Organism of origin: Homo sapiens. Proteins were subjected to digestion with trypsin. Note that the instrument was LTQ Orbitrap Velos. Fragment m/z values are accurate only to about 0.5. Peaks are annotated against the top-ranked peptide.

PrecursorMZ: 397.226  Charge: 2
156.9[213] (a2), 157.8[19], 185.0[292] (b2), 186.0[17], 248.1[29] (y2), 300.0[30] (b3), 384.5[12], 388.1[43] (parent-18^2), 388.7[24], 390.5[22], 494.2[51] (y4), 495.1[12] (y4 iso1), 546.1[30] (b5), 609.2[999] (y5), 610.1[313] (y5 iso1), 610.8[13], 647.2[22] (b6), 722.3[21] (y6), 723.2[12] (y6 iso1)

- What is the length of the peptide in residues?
  The peptide is 7 residues long.

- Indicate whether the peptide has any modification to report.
  No, none.

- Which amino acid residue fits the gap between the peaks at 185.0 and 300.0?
  The gap is 115.0, which matches aspartate (D), residue mass 115.0.

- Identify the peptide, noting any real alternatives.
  {"ALDFVTK": "99%"}

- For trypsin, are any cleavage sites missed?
  Count: 0.

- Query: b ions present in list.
  b2, b3, b5 and b6.

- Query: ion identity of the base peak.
  Peak at m/z 609.2, assigned y5: the last 5 residues (DFVTK), charge 1+.